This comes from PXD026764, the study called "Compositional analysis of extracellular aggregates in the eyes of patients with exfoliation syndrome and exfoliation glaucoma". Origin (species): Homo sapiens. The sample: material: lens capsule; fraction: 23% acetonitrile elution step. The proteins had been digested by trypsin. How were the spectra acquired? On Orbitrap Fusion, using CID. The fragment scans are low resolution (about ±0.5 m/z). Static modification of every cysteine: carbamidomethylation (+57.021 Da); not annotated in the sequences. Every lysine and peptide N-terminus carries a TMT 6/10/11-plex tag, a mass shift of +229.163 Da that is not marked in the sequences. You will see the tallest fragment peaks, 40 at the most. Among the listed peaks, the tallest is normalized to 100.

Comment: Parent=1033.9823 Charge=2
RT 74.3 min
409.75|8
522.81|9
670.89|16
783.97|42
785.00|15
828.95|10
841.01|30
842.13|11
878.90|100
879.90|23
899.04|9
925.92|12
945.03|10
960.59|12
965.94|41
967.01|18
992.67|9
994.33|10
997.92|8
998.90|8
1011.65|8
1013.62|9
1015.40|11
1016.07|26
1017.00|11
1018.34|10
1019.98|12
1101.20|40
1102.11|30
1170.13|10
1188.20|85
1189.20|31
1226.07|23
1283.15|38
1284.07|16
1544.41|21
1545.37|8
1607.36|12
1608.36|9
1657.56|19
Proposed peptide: ETPNLGPYSPCVLCAC
Conf.: high, 99%
Next best: none
PTMs: only the fixed ones
Chemical formula: C85[13C]4H140N21[15N]O28S3
Calculated mass: 2065.9474 Da
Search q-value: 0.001
Protein match: Laminin subunit gamma-1 (LAMC1, P11047)
Organism: Homo sapiens
Residues whose order the peaks leave open: E1-T2, P3-N4, P7-Y8, P10-V12, C14-C16
Ions assigned: y3 (409.75); y4 (522.81); y7 (878.90); y8 (965.94); y10 (1226.07); y11 (1283.15); y14 (1607.36); b4 (670.89); b5 (783.97); b6 (841.01); b8 (1101.20); b9 (1188.20); b12 (1544.41); b13 (1657.56); b9-H2O (1170.13); b5 M+1 (785.00); b6 M+1 (842.13); y7 M+1 (879.90); y8 M+1 (967.01); b8 M+1 (1102.11); b9 M+1 (1189.20); y11 M+1 (1284.07); b12 M+1 (1545.37); y14 M+1 (1608.36)